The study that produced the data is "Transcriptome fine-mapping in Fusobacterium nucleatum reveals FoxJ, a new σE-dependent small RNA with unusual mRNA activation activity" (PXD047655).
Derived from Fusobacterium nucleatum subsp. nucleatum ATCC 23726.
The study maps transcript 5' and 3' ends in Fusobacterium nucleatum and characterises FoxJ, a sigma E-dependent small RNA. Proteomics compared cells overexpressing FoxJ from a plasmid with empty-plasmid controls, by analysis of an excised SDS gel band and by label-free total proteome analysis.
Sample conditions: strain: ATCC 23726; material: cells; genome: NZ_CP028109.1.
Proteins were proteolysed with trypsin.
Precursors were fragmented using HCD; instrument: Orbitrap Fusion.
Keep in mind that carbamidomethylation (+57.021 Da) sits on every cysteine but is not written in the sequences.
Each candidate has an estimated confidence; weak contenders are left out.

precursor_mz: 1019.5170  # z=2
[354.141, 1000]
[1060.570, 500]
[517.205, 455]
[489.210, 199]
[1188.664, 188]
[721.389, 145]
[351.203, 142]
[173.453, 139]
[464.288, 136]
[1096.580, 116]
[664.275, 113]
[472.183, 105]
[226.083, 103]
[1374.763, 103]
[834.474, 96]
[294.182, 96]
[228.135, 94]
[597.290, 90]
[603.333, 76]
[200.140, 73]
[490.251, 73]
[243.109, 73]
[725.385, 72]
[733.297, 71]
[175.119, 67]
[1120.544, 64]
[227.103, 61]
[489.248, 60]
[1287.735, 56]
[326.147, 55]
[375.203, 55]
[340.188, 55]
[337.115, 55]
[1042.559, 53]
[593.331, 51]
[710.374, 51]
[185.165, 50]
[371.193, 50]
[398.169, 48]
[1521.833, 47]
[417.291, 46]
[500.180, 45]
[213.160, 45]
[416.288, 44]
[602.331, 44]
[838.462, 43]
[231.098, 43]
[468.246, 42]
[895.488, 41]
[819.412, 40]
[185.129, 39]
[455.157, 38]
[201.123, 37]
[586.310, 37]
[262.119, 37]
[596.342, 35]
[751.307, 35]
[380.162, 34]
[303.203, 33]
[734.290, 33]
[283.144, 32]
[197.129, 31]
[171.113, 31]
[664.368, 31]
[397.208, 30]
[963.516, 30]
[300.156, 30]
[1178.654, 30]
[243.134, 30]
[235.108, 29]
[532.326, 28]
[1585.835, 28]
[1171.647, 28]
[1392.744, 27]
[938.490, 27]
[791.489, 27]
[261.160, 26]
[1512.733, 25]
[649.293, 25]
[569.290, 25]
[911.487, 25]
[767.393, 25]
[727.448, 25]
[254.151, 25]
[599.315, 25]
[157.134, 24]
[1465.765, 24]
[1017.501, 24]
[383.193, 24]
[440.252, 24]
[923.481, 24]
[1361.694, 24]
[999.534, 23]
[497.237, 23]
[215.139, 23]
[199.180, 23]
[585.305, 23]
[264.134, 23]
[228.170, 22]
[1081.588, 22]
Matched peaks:
294.18 → y2 +FK
351.20 → y3 +G
464.29 → y4 +L
593.33 → y5 +E
664.37 → y6 +A
721.39 → y7 +G
834.47 → y8 +I
963.52 → y9 +E
1060.57 → y10 +P
1188.66 → y11 +K
1287.74 → y12 +V
1374.76 → y13 +S
1521.83 → y14 +F
226.08 → b2 +(pyro)-QN
354.14 → b3 +Q
517.21 → b4 +Y
664.28 → b5 +F
751.31 → b6 +S
1042.56 → y10-H2O
1171.65 → y11-NH3
337.12 → b3-NH3
500.18 → b4-NH3
733.30 → b6-H2O
326.15 → a3
489.21 → a4
171.11 → int(IG)
215.14 → int(EI-CO)
227.10 → int(PE)
228.17 → int(VK)
235.11 → int(FS)
243.11 → int(NQ)
243.13 → int(EI)
300.16 → int(EIG)
340.19 → int(PEI)
371.19 → int(EIGA)
380.16 → int(YFS-H2O)
397.21 → int(PEIG)
398.17 → int(YFS)
468.25 → int(PEIGA)
497.24 → int(YFSV)
597.29 → int(PEIGAE)
Possible sequences:
1. (pyro)-QNQYFSVKPEIGAELGFK [99%]
Mods: cyclisation to pyroglutamate on the N-terminus; Monoisotopic mass: 2037.0207 Da; Precursor error: -0.6 ppm; Matched intensity: 65%; Cleavages seen: 15 of 17; Protein match: Autotransporter domain-containing protein (HMPREF0397_1668, D5REN3)